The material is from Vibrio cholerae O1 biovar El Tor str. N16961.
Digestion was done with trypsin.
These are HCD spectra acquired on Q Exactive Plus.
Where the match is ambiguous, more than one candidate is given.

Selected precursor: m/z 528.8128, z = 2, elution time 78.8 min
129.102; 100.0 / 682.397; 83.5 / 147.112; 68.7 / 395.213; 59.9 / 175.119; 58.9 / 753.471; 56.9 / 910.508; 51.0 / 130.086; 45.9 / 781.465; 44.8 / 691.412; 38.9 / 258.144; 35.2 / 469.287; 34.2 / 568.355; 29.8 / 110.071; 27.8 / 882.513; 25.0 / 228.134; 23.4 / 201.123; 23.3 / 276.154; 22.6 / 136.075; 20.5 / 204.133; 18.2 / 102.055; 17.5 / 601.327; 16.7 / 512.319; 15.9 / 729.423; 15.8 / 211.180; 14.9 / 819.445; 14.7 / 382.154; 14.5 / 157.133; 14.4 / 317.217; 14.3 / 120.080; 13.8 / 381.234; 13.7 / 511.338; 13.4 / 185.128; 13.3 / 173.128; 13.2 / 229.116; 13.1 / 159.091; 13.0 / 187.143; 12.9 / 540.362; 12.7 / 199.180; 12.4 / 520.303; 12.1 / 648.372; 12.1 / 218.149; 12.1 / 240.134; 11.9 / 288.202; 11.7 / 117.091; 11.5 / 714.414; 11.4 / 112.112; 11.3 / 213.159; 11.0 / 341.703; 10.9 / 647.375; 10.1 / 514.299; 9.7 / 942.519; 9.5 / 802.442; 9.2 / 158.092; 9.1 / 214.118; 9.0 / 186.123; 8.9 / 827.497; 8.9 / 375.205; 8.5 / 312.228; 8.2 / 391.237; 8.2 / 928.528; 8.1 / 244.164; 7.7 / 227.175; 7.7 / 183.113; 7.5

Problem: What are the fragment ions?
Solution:
| m/z | ion |
|---|---|
| 147.112 | y1 +K |
| 276.154 | y2 +E |
| 469.287 | b4 |
| 568.355 | b5 +V |
| 682.397 | b6 +N |
| 341.703 | b6++ |
| 781.465 | b7 +V |
| 391.237 | b7++ |
| 910.508 | b8 +E |
| 129.102 | y1-H2O |
| 130.086 | y1-NH3 |
| 258.144 | y2-H2O |
| 540.362 | a5 |
| 753.471 | a7 |
| 882.513 | a8 |
| 102.055 | imm. E |

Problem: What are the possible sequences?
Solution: RLAQVNVEK
Assignment confidence: 99%